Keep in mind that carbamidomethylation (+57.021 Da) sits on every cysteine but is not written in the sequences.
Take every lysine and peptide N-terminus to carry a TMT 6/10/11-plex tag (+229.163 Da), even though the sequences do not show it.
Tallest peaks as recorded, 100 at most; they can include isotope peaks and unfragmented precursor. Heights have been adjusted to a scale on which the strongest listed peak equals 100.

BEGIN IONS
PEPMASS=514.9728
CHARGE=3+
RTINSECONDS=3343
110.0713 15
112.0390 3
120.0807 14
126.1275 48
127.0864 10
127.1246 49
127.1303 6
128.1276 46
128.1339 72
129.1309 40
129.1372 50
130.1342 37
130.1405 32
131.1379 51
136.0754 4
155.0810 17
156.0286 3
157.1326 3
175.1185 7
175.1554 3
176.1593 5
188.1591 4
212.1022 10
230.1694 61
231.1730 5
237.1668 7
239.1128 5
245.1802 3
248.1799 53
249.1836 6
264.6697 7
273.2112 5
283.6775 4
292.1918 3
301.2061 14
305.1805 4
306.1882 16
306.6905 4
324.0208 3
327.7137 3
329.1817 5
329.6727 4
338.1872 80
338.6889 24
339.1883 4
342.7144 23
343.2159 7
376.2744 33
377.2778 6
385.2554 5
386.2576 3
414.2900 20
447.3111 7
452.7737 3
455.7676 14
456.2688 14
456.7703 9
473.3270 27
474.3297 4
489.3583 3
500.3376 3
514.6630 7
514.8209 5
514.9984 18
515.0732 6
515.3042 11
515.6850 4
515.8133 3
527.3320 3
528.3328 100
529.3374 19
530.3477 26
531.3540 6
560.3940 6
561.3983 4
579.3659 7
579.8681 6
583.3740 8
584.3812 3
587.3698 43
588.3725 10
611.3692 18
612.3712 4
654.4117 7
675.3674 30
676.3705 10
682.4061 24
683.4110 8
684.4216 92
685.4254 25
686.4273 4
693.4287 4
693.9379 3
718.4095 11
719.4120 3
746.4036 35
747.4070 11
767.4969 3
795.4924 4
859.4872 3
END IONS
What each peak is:
376.27: y1
473.33: y2
237.17: y2(2+)
530.35: y3
587.37: y4
684.42: y5
342.71: y5(2+)
301.21: b1
414.29: b2
528.33: b3
675.37: b4
746.40: b5
859.49: b6
611.37: b4-CH4SO
682.41: b5-CH4SO
795.49: b6-CH4SO
273.21: a1
500.34: a3
718.41: a5
127.09: int(PG-CO)
155.08: int(PG)
212.10: int(PGG)
230.17: cleaved tag
126.13: reporter
127.12: reporter
127.13: reporter
128.13: reporter
128.13: reporter
129.13: reporter
129.14: reporter
130.13: reporter
130.14: reporter
131.14: reporter
231.17: cleaved tag+i
343.22: y5(2+)+i
377.28: y1+i
474.33: y2+i
529.34: b3+i
531.35: y3+i
588.37: y4+i
612.37: b4-CH4SO+i
676.37: b4+i
683.41: b5-CH4SO+i
685.43: y5+i
686.43: y5+2i
719.41: a5+i
747.41: b5+i
Rank 1: ALNM(ox)AIPGGPK
Match confidence: 0.99
Elemental formula: C63[13C]8H121N15[15N]2O18S; Calculated monoisotopic mass: 1541.9005 Da; Precursor error: -2.6 ppm; Bonds covered: 10 of 10; Protein's organism: Mus musculus; Stretches of unproven order: none

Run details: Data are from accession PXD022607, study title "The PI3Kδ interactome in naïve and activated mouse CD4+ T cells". Species: Mus musculus. The sample: material: CD4+ T cell blasts; extract: streptavidin affinity purification; mixed: p110δ-AviTag vs control pull-down, unstimulated vs TCR-stimulated. Enzyme used for proteolysis: trypsin. The peptide ions were fragmented by HCD; the mass spectrometer was Q Exactive Plus.